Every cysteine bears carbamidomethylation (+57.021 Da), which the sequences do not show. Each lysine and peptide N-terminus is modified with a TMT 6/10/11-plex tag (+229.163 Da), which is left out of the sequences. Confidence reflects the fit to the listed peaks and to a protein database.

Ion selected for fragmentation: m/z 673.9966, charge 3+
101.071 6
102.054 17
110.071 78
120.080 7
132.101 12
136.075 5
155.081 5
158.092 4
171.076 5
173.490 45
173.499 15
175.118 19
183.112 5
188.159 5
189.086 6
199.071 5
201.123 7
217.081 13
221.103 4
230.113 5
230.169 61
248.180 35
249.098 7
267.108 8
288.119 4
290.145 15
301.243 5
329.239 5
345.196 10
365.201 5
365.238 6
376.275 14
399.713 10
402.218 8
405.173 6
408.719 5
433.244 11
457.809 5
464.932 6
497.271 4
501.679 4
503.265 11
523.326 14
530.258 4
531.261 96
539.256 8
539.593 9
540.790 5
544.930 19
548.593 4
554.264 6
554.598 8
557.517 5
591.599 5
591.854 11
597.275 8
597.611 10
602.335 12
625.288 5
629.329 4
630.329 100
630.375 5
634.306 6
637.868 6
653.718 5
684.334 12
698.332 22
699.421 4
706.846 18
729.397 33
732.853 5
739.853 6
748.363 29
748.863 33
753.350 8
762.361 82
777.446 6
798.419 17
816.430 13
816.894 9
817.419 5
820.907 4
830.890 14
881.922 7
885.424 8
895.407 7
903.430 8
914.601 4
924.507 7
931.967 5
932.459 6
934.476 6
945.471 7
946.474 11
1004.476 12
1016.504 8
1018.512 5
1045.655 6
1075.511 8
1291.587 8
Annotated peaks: -
Top hit: no reliable match
Neutral mass: 2018.968 Da

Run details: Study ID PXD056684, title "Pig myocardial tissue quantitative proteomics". Organism: Sus scrofa domesticus. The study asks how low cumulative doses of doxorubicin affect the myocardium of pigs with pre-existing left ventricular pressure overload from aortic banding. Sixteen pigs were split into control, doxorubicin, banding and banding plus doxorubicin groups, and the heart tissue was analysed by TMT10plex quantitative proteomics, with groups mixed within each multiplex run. The sample: strain: Large White; material: myocardial tissue. Proteins were cut into peptides with trypsin. Which instrument and fragmentation? Orbitrap Fusion and HCD.